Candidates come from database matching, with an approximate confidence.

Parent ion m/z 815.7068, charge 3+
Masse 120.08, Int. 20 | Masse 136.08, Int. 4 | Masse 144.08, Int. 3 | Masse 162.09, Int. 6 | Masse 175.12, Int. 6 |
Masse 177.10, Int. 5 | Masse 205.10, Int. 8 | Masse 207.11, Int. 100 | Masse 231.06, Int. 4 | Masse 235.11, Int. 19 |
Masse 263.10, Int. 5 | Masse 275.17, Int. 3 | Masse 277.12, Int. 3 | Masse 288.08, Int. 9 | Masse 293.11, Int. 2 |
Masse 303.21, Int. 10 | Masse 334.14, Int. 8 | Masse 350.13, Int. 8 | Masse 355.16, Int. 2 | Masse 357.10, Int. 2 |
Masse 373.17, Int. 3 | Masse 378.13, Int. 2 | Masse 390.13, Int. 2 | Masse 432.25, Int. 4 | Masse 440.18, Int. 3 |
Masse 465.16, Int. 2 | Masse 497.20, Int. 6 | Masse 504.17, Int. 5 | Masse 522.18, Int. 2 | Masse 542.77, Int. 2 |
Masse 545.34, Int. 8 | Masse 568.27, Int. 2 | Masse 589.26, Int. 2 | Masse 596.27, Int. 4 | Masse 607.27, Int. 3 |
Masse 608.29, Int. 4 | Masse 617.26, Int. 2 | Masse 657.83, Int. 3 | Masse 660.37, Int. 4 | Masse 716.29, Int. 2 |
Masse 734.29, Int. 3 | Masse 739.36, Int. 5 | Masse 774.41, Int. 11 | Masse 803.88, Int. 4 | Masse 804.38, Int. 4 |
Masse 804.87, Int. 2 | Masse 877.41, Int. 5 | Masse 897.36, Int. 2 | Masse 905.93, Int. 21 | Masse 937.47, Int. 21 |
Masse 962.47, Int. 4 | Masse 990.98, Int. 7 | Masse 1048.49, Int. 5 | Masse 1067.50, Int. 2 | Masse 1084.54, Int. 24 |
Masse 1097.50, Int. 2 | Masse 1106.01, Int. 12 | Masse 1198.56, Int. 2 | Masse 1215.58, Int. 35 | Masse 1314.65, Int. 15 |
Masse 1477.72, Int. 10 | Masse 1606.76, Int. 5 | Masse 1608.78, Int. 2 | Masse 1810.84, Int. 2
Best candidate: SFDDGLGFEYVMFYNDIEKR (confidence 99%)
Mass error: -0.4 ppm
Taxon: Homo sapiens
Neutral mass: 2444.099 Da
Order taken from the database: S1-F2
Peaks accounted for: 120.08 is immonium F, 136.08 is immonium Y, 175.12 is y1, 177.10 is GF-28 internal, 205.10 is GF internal, 207.11 is a2, 231.06 is DD internal, 235.11 is b2, 263.10 is FD internal, 277.12 is FE internal, 288.08 is DDG internal, 293.11 is EY internal, 303.21 is y2, 334.14 is GFE internal, 350.13 is b3, 378.13 is FDD internal, 432.25 is y3, 440.18 is FEY internal, 465.16 is b4, 497.20 is GFEY internal, 504.17 is b5-18, 522.18 is b5, 542.77 is y8^2+, 545.34 is y4, 608.29 is y9^2+, 617.26 is b6-18, 657.83 is y10^2+, 660.37 is y5, 739.36 is y11^2+, 774.41 is y6, 803.88 is y12^2+, 804.38 is y12^2+ 13C, 877.41 is y13^2+, 905.93 is y14^2+, 937.47 is y7, 962.47 is y15^2+, 990.98 is y16^2+, 1048.49 is y17^2+, 1084.54 is y8, 1097.50 is y18-17^2+, 1106.01 is y18^2+, 1198.56 is y9-17, 1215.58 is y9, 1314.65 is y10, 1477.72 is y11, 1606.76 is y12, 1810.84 is y14

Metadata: The material is from Homo sapiens. Peptides were generated by digestion with trypsin. Fragmentation technique: HCD.